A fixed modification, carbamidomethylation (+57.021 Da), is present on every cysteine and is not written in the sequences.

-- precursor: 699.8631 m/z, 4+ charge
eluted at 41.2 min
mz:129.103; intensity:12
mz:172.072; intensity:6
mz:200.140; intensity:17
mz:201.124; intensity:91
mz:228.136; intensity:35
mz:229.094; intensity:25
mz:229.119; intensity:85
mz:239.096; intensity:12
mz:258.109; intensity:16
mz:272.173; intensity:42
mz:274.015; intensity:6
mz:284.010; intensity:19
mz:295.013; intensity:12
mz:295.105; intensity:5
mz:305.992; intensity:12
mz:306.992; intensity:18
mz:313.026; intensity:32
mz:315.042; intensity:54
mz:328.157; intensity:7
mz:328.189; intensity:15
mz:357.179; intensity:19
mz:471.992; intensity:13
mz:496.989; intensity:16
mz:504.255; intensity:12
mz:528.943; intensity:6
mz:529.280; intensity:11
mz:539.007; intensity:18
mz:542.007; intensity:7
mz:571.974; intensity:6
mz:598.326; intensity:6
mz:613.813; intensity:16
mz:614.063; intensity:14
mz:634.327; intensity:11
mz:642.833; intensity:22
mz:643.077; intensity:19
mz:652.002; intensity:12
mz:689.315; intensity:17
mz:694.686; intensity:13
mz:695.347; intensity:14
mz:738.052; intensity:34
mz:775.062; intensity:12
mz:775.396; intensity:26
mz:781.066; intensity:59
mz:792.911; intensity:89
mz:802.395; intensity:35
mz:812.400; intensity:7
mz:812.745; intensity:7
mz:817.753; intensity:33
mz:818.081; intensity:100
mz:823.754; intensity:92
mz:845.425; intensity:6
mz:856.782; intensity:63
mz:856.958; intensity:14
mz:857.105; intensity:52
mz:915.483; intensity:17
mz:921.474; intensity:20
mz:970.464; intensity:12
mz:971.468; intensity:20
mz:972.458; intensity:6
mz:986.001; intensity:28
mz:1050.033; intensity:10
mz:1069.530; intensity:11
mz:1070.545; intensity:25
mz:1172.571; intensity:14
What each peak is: y22³⁺ 823.754 | a2 201.124 | y15²⁺ 792.911 | b2 229.119 | y23³⁺ 856.782 | y21³⁺ 781.066 | internal-VQ 228.136 | y20³⁺ 738.052 | y18²⁺ 986.001 | y23⁴⁺ 642.833 | y17²⁺ 921.474 | internal-VQE 357.179 | internal-VQ-CO 200.140 | internal-QE 258.109 | b3 328.189 | y16²⁺ 856.958 | y15³⁺+i 529.280 | y19²⁺ 1050.033 | y15³⁺ 528.943
Potential peptides:
  DLVQELQEEKPSSSHLVSRPSTSSR - 0.90
Molecular formula: C116H194N36O44 | Calculated monoisotopic mass: 2795.4050 Da | Matched intensity: 46% | Cleavages seen: 9 of 24 | Source protein: E3 ubiquitin-protein ligase Mdm2 (MDM2, Q00987) | Residues: 137-161 | Neutral mass: 2795.423 Da | Residues the ladder does not order: D1-L2, P11-R25

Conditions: Species sampled: Homo sapiens. Proteins were subjected to digestion with trypsin. The data were collected using HCD fragmentation.